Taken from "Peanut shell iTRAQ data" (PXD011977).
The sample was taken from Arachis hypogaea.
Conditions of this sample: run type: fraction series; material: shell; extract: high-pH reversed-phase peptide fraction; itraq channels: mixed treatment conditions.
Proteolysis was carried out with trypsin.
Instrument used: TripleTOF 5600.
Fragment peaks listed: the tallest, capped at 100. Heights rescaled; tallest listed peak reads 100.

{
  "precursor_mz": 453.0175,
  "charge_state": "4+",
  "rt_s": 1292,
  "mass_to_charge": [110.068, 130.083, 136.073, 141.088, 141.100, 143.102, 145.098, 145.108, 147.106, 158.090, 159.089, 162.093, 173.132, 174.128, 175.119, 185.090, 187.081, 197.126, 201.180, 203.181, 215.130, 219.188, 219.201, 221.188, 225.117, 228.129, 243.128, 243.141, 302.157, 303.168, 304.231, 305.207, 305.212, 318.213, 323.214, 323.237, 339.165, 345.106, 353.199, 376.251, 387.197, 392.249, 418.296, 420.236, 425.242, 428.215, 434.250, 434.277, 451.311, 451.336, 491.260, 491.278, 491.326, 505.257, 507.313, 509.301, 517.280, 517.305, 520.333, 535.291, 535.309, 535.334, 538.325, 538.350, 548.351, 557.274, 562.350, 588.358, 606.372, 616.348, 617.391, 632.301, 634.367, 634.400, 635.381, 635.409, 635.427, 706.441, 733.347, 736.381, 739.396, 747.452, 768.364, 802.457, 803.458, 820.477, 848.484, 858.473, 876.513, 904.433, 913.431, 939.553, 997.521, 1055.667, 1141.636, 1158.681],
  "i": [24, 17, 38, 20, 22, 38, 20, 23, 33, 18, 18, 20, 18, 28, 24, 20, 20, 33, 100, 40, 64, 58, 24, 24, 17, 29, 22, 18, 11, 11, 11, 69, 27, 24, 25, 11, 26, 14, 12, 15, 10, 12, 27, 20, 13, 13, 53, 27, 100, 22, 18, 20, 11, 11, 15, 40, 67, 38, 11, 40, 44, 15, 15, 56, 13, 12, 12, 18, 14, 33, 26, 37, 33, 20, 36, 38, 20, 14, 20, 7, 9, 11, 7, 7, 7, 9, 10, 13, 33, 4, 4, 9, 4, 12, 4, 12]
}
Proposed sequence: [iTRAQ8plex]-ETVLELNAPSK[iTRAQ8plex]
Chance of being right: 99%
Chemical formula: C66[13C]14H137N19[15N]2O25
Precursor mass error: -5.3 ppm
From protein: Uncharacterized protein (Ahy_B03g062802, A0A444ZVR5)
Position in protein: 1240-1250
Stretches of unproven order: none
Peak annotations: 305.212 -> cleaved tag | 428.215 -> int. ELNA | 434.250 -> b1 | 451.311 -> y1 | 507.313 -> a2 | 520.333 -> y2-H2O | 535.309 -> b2 | 538.350 -> y2 | 588.358 -> y8 2+ | 606.372 -> a3 | 617.391 -> y3-H2O | 634.367 -> b3 | 635.409 -> y3 | 706.441 -> y4 | 747.452 -> b4 | 802.457 -> y5-H2O | 803.458 -> y5-NH3 | 820.477 -> y5 | 858.473 -> b5-H2O | 876.513 -> b5 | 1158.681 -> y8-NH3